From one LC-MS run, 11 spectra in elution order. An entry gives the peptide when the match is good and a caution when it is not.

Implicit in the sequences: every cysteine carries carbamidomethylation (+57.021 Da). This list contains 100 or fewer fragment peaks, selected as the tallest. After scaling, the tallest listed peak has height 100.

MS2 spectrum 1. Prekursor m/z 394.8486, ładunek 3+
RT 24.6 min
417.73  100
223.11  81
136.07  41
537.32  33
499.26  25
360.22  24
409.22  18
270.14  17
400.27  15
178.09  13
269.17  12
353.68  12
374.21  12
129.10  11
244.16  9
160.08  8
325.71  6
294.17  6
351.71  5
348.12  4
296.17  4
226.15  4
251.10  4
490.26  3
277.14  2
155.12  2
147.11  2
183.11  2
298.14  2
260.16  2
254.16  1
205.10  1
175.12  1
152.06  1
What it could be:
1. SYDS[Phospho]LHRPK - 99%
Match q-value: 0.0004
Protein: Protein enabled homolog (ENAH, Q8N8S7)
Taxon: Homo sapiens
Explained peaks: 417.73 [y7-H3PO4^2+], 223.11 [a2], 136.07 [immonium Y], 537.32 [y4], 499.26 [y8-H3PO4^2+], 360.22 [y6-H3PO4^2+], 400.27 [y3], 269.17 [y4^2+], 129.10 [y1-H2O], 244.16 [y2], 325.71 [y5^2+], 294.17 [int(HR)], 348.12 [b3-H2O], 226.15 [y2-H2O], 251.10 [b2], 147.11 [y1], 254.16 [int(RP)]

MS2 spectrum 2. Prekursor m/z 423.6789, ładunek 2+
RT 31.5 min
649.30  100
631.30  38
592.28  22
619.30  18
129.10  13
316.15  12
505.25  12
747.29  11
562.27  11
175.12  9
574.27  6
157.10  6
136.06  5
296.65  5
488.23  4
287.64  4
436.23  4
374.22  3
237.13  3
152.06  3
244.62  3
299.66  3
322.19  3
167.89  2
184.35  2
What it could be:
1. VGSS[Phospho]NFR - 95%
Protein: Keratin, type II cytoskeletal 8 (KRT8, P05787)
Taxon: Homo sapiens
Explained peaks: 649.30 [y6-H3PO4], 592.28 [y5-H3PO4], 129.10 [a2], 505.25 [y4-H3PO4], 747.29 [y6], 175.12 [y1], 157.10 [b2], 296.65 [y5-H3PO4^2+], 436.23 [y3], 322.19 [y2]

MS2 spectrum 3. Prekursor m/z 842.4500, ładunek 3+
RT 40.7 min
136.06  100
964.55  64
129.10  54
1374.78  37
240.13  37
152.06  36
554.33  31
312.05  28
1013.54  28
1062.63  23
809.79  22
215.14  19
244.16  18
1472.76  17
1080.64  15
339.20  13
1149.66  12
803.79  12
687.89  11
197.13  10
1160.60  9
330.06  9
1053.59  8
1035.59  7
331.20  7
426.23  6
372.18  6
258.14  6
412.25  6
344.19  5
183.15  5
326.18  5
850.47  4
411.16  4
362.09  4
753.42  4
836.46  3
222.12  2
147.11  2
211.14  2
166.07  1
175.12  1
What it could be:
1. ELEKPIQSKPQSPVIQAAAVS[Phospho]PK - 99%
Protein: Brefeldin A-inhibited guanine nucleotide-exchange protein 2 (ARFGEF2, Q9Y6D5)
Taxon: Homo sapiens
Explained peaks: 964.55 [y19-H3PO4^2+], 129.10 [y1-H2O], 1374.78 [y14-H3PO4], 240.13 [int(EK-H2O)], 554.33 [y6-H3PO4], 1013.54 [y19^2+], 1062.63 [y11-H3PO4], 809.79 [precursor-H3PO4^3+], 215.14 [a2], 244.16 [y2], 1472.76 [y14], 339.20 [int(PIQ)], 1149.66 [y12-H3PO4], 687.89 [y14-H3PO4^2+], 197.13 [int(PV)], 1160.60 [y11], 1053.59 [b9], 1035.59 [b9-H2O], 426.23 [int(PIQS)], 372.18 [b3], 258.14 [int(EK)], 412.25 [y4-H3PO4], 344.19 [int(QSK)], 183.15 [int(PI-CO)], 326.18 [int(QSK-H2O)], 411.16 [y3], 753.42 [y8-H3PO4], 836.46 [precursor-H2O^3+], 147.11 [y1], 211.14 [int(PI)]

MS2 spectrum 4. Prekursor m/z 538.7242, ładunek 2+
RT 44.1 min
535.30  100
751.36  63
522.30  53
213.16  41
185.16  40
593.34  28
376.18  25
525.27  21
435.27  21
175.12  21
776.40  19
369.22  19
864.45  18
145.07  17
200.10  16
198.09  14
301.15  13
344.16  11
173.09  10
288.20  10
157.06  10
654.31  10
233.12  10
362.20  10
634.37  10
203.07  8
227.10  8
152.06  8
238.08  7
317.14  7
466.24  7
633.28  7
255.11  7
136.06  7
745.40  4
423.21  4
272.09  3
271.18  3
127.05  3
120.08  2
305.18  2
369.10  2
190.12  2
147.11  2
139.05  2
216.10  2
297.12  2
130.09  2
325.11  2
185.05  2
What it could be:
1. SDS[Phospho]NASFLR - 98%
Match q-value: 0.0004
Protein: Ankyrin-2 (ANK2, Q01484)
Taxon: Homo sapiens
Explained peaks: 522.30 [y4], 593.34 [y5], 435.27 [y3], 175.12 [y1], 776.40 [y7-H3PO4], 288.20 [y2], 203.07 [b2], 272.09 [b3-H3PO4], 271.18 [y2-NH3], 120.08 [immonium F], 185.05 [b2-H2O]

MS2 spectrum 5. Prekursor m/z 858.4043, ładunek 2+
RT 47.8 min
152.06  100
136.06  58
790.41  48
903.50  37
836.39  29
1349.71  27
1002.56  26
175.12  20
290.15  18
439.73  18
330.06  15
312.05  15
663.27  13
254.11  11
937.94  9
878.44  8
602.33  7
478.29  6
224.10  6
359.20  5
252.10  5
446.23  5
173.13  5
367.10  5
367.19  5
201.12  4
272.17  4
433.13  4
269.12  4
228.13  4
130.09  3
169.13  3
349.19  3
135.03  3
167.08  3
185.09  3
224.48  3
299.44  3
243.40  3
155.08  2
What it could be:
1. AQS[Phospho]PSYVISTGVSPSR - 98%
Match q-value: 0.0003
Protein: Plakophilin-4 (PKP4, Q99569)
Taxon: Homo sapiens
Explained peaks: 790.41 [y8], 903.50 [y9], 1349.71 [y13], 1002.56 [y10], 175.12 [y1], 602.33 [y6], 359.20 [y3], 446.23 [y4], 367.10 [b3], 269.12 [b3-H3PO4]

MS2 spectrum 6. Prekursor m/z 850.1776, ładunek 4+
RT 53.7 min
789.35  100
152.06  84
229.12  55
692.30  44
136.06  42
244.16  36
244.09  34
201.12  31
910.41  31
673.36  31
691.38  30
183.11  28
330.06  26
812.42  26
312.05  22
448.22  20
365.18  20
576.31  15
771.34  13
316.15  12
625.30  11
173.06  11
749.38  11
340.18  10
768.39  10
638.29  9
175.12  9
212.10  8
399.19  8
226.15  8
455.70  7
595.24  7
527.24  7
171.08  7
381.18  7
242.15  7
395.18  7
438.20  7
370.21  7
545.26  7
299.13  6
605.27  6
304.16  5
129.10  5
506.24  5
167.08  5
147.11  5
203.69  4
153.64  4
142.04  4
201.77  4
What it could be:
1. LDSTQLQQLHNQVLLEQHQLQNPPPSS[Phospho]PK - 70%
2. LDSTQLQQLHNQVLLEQHQLQNPPPS[Phospho]SPK - 15%
Positional isomers that this scan does not fully resolve.
Protein: Myopalladin (MYPN, Q86TC9)
Taxon: Homo sapiens
Explained peaks (top candidate): 789.35 [y7], 229.12 [b2], 692.30 [y6], 244.16 [y2], 201.12 [a2], 691.38 [y7-H3PO4], 771.34 [y7-H2O], 316.15 [b3], 768.39 [b7-H2O], 212.10 [int(NP)], 399.19 [b4-H2O], 226.15 [y2-H2O], 595.24 [y5], 527.24 [b5-H2O], 242.15 [int(QL)], 395.18 [y7^2+], 370.21 [int(QLQ)], 545.26 [b5], 129.10 [y1-H2O], 147.11 [y1]

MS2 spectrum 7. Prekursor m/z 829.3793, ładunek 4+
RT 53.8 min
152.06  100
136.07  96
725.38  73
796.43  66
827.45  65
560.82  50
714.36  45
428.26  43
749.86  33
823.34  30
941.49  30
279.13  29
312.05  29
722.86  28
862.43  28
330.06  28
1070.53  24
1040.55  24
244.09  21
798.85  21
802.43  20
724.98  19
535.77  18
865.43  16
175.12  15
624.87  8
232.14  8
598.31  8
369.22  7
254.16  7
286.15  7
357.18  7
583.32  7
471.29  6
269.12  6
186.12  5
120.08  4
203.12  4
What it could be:
1. ERPISMINEASNYNVTSDYAVHPMS[Phospho]PVGR - 90%
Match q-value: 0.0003
Protein: Pleckstrin homology domain-containing family A member 5 (PLEKHA5, Q9HAU0)
Taxon: Homo sapiens
Explained peaks: 725.38 [y7-H3PO4], 827.45 [b7], 714.36 [b6], 428.26 [y4], 749.86 [y14-H3PO4^2+], 823.34 [y7], 941.49 [b8], 862.43 [y8-H3PO4], 1070.53 [b9], 244.09 [int(NE)], 798.85 [y14^2+], 535.77 [b9^2+], 175.12 [y1], 232.14 [y2], 598.31 [y11-H3PO4^2+], 254.16 [int(RP)], 286.15 [b2], 357.18 [int(INE)], 583.32 [b5], 269.12 [b2-NH3]

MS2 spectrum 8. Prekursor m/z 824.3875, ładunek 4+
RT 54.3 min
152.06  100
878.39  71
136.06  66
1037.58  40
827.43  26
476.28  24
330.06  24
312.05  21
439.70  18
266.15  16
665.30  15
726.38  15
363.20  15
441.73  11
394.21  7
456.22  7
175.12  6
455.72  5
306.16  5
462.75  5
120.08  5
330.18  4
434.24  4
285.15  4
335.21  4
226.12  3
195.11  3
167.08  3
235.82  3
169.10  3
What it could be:
1. AGPPAPAPPAPIPPPAPSQSS[Phospho]PPEQPQSMEMR - 65%
2. AGPPAPAPPAPIPPPAPSQS[Phospho]SPPEQPQSMEMR - 15%
3. AGPPAPAPPAPIPPPAPS[Phospho]QSSPPEQPQSMEMR - 10%
Positional isomers that this scan does not fully resolve.
Protein: RelA-associated inhibitor (PPP1R13L, Q8WUF5)
Taxon: Homo sapiens
Explained peaks (top candidate): 878.39 [y7], 1037.58 [b12], 827.43 [b10], 439.70 [y7^2+], 266.15 [int(PPA)], 665.30 [y11^2+], 363.20 [int(PPAP)], 394.21 [b5], 175.12 [y1], 306.16 [y2], 434.24 [int(PPAPA)], 226.12 [b3]

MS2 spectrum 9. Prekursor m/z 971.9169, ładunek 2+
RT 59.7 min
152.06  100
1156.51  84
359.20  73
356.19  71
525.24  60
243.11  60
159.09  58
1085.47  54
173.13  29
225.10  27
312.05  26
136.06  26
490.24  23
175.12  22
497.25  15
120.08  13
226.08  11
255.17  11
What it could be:
1. QNLWFANPGGSNS[Phospho]MPSR - 45%
2. QNLWFANPGGS[Phospho]NSMPSR - 45%
Positional isomers that this scan does not fully resolve.
Protein: Protein Smaug homolog 1 (SAMD4A, Q9UPU9)
Taxon: Homo sapiens
Explained peaks (top candidate): 1156.51 [y12-H3PO4], 359.20 [y3], 356.19 [b3], 525.24 [b4-NH3], 243.11 [b2], 159.09 [immonium W], 225.10 [b2-H2O], 490.24 [y4], 175.12 [y1], 120.08 [immonium F], 226.08 [b2-NH3]

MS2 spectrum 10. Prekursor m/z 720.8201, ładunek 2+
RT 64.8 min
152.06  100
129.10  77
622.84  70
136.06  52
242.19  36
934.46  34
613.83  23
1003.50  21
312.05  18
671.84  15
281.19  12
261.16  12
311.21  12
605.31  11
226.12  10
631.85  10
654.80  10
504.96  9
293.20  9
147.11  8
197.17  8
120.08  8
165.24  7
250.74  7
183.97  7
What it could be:
1. KLS[Phospho]FLS[Phospho]WGTNK - 85%
2. KLS[Phospho]FLSWGT[Phospho]NK - 10%
Positional isomers that this scan does not fully resolve.
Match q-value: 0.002
Explained peaks (top candidate): 129.10 [y1-H2O], 242.19 [b2], 934.46 [y8-H3PO4], 671.84 [precursor-H3PO4^2+], 261.16 [y2], 311.21 [b3-H3PO4], 605.31 [y5], 147.11 [y1], 120.08 [immonium F]

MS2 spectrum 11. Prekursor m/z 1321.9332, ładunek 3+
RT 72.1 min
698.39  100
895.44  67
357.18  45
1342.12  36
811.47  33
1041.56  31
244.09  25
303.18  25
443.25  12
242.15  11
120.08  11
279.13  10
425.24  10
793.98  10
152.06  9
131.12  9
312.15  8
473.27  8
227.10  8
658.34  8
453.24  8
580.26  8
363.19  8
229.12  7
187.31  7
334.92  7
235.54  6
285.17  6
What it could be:
1. LQDIS[Phospho]ELLATGAGLSES[Phospho]EAEPDGDHNITELPQAVAGR - 15%
2. LQDIS[Phospho]ELLATGAGLS[Phospho]ESEAEPDGDHNITELPQAVAGR - 10%
3. LQDISELLATGAGLS[Phospho]ES[Phospho]EAEPDGDHNITELPQAVAGR - 10%
4. LQDISELLAT[Phospho]GAGLSES[Phospho]EAEPDGDHNITELPQAVAGR - 5%
5. none of these - 60%
Positional isomers that this scan does not fully resolve.
Explained peaks (top candidate): 698.39 [y7], 895.44 [y17^2+], 357.18 [b3], 811.47 [y8], 1041.56 [y10], 244.09 [int(QD)], 303.18 [y3], 242.15 [b2], 473.27 [y5], 227.10 [int(EP)], 453.24 [b4-NH3], 229.12 [int(DI)], 285.17 [y3-H2O]

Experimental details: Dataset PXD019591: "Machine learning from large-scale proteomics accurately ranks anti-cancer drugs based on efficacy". Species of origin: Homo sapiens. The digest was prepared with trypsin. Instrument | Q Exactive Plus.